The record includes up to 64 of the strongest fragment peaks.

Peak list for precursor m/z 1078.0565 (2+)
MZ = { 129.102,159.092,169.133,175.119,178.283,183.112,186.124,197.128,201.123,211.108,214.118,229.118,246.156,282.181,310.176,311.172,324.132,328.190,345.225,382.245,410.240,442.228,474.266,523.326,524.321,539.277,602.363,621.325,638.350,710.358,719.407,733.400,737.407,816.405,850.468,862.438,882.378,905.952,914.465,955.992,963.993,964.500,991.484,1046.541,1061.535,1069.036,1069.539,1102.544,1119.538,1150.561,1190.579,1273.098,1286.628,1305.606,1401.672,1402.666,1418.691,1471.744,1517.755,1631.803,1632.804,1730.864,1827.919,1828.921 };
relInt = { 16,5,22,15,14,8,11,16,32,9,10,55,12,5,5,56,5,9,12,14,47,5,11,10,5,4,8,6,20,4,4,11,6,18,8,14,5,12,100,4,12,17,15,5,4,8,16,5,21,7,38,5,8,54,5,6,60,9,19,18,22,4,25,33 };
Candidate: EVVPVNVLDAQEEMKEVAR
Confidence in the match: near certain, 99%
Mods: none
Mass error: -0.3 ppm
Backbone bonds with an ion: 17 of 18
Residues whose order the peaks leave open: E1-V2
Assigned peaks: y16^2 = 914.465, y12 = 1418.691, internal-PVN = 311.172, b2 = 229.118, y11 = 1305.606, internal-VPVN = 410.240, y10 = 1190.579, y16 M+1 = 1828.921, a2 = 201.123, y16 = 1827.919, internal-VP-CO = 169.133, y14 M+1 = 1632.804, y9 = 1119.538, b6 = 638.350, y13 = 1517.755, y14 = 1631.803, y14^2 = 816.405, y17^2 M+1 = 964.500, internal-VP = 197.128, precursor-NH3^2 = 1069.539, y1 = 175.119, y8 = 991.484, y7 = 862.438, y3 = 345.225, y17^2 = 963.993, y2 = 246.156, b16^2 = 905.952, y6 = 733.400, internal-VN-CO = 186.124, y4 = 474.266, internal-PVNVL = 523.326, internal-VN = 214.118, b2-H2O = 211.108, b3 = 328.190, y5 = 602.363, b6-NH3 = 621.325, y12-NH3 M+1 = 1402.666, b3-H2O = 310.176, internal-NVLD = 442.228, y12-NH3 = 1401.672, b7-H2O = 719.407, y15 = 1730.864

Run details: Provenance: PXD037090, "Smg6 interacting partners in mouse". Species sampled: Mus musculus. Adult mouse testis lysate in nondenaturing buffer; IP with anti-SMG6, anti-SMG7 or rabbit IgG on Dynabeads Protein G; washed; nanoLC (C18, 30 min gradient) Orbitrap MS with HCD data-dependent acquisition. Experimental condition: material: chromatoid body from testis; genotype: Smg6 germ-cell conditional knockout (Ngn3-Cre); extract: DDX4 immunoprecipitation (chromatoid body isolation). Protein digestion was performed with trypsin. These are HCD spectra acquired on LTQ Orbitrap Elite.